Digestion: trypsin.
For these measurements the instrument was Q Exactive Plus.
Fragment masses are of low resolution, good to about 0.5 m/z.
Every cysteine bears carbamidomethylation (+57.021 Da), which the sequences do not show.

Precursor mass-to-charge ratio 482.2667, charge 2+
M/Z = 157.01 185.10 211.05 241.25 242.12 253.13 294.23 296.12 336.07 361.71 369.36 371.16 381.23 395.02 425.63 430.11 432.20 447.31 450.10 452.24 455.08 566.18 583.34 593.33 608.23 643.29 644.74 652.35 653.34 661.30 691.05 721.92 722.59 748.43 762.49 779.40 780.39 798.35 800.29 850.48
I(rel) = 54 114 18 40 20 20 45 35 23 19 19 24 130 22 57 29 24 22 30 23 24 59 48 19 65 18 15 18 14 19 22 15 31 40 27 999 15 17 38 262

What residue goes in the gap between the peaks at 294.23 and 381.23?
The residue mass of serine (S) is 87.03, which matches the gap of 87.00.

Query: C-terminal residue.
Residue: lysine (K).

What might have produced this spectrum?
IAGNQVSFK (near certain, 99%)

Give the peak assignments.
{"b2": 185.10, "y2": 294.23, "y3": 381.23, "b6": 583.34, "y5": 608.23, "b7-H2O": 652.35, "y7-NH3": 762.49, "y7": 779.40, "y7 isotope": 780.39, "y8": 850.48}